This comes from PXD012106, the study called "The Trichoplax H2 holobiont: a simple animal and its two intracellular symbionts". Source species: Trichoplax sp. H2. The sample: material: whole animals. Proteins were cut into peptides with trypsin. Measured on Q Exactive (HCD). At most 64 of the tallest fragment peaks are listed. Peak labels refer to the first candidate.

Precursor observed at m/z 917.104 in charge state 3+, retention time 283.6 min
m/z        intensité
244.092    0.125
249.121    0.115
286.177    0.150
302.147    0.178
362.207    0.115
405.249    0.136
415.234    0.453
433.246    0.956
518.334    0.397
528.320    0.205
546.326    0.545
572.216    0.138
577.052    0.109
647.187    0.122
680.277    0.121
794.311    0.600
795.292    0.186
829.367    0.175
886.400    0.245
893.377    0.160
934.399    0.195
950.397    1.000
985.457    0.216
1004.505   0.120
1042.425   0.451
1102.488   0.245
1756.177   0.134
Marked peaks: 680.277 y_5, 794.311 y_6, 893.377 y_7, 950.397 y_8, 1102.488 y_21++, 286.177 b_3, 433.246 b_4, 546.326 b_5, 886.400 y_8-CH4SO, 415.234 b_4-H2O, 528.320 b_5-H2O, 405.249 a_4, 518.334 a_5, 244.092 int. NE, 362.207 int. TFI, 572.216 int. PESEE
Rank 1: IATFIPASAGSPESEELVGVNNEM(+15.99)DR (90%)
Modifications: oxidation on M24
Molecular formula: C116H185N31O44S
Bonds covered: 7 of 25
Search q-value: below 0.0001
Observed mass: 2748.290 Da
Order taken from the database: I1-T3, P6-V18, N22-R26